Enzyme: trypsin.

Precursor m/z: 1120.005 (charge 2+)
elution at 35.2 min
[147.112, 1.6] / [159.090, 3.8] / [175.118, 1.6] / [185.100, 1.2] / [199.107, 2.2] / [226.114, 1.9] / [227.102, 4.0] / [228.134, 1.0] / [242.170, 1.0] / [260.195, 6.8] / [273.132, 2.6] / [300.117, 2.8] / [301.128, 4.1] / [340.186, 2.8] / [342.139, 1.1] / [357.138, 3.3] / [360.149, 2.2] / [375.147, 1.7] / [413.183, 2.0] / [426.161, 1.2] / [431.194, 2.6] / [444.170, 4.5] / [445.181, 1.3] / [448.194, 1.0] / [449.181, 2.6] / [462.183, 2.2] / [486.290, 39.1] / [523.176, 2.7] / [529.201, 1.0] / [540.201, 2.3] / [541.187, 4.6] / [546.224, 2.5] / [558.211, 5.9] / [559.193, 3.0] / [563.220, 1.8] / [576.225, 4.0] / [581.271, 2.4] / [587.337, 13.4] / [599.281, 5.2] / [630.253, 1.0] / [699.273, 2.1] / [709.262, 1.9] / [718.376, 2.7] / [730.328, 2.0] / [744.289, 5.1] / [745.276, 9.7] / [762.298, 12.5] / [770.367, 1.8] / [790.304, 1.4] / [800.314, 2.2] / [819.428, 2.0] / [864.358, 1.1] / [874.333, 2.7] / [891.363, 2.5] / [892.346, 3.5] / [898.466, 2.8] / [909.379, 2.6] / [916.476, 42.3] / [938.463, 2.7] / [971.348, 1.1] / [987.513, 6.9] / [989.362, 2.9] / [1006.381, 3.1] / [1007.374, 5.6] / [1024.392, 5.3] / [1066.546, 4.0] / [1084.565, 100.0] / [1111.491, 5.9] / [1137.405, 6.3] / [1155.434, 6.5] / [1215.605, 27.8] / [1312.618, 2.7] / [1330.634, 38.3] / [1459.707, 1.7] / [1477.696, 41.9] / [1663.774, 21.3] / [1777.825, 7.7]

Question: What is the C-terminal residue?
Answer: Lysine [K].

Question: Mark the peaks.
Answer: 147.112: y1 +K, 260.195: y2 +L, 486.290: y4 +PE, 587.337: y5 +T, 718.376: y6 +M, 819.428: y7 +T, 916.476: y8 +P, 987.513: y9 +A, 1084.565: y10 +P, 1215.605: y11 +M, 1330.634: y12 +D, 1477.696: y13 +F, 1663.774: y14 +W, 1777.825: y15 +N, 375.147: b4, 462.183: b5 +S, 576.225: b6 +N, 762.298: b7 +W, 909.379: b8 +F, 1024.392: b9 +D, 1155.434: b10 +M, 898.466: y8-H2O, 1066.546: y10-H2O, 1312.618: y12-H2O, 300.117: b3-H2O, 357.138: b4-H2O, 444.170: b5-H2O, 558.211: b6-H2O, 559.193: b6-NH3, 744.289: b7-H2O, 745.276: b7-NH3, 891.363: b8-H2O, 892.346: b8-NH3, 1006.381: b9-H2O, 1007.374: b9-NH3, 1111.491: p-NH3²⁺, 199.107: internal PT, 227.102: internal PE, 273.132: internal NW-CO, 301.128: internal NW, 340.186: internal PEL, 360.149: internal TGSN, 431.194: internal PTMT, 445.181: internal GSNW, 448.194: internal NWF, 449.181: internal WFD, 563.220: internal NWFD, 599.281: internal PAPTMT, 159.090: imm(W)

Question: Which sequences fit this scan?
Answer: DTTGSNWFDMPAPTMTPELK (prob. 0.99)

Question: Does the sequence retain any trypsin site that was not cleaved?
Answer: None present.

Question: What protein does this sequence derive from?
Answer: T22H22.18 (T22H22.18, Q9ZVL7), residues 65 to 84; the same sequence is also encoded elsewhere (other genes: 3).